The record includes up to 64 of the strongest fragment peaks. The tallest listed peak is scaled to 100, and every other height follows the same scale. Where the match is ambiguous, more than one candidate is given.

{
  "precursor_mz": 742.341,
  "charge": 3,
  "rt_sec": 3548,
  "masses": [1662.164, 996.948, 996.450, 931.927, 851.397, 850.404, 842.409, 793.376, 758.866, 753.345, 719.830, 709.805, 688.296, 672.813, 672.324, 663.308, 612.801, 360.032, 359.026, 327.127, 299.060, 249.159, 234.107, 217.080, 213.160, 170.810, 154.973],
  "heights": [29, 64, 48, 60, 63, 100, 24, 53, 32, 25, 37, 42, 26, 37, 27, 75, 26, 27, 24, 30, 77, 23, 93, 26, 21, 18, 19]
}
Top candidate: YLNGERVDHGTTIENYETN (0.90)
Modifications: none; Theoretical neutral mass: 2224.0033 Da; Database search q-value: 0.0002; Observed mass: 2224.001 Da
Fragment assignments: [(217.080, "y2-NH3"), (234.107, "y2"), (249.159, "a2"), (663.308, "b12-H2O++"), (672.324, "b12++"), (688.296, "y12-H2O++"), (793.376, "b14++"), (850.404, "b15++"), (931.927, "b16++"), (996.450, "b17++"), (996.948, "b17++ isotope")]

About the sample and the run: The biological material was derived from Bacillus atrophaeus ATCC 9372. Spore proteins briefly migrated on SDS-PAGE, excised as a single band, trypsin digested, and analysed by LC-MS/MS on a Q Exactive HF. Experimental condition: strain: ATCC 9372; material: spores; extract: SDS-PAGE single band, trypsin digest. The protease here was trypsin. The instrument used was Q Exactive HF.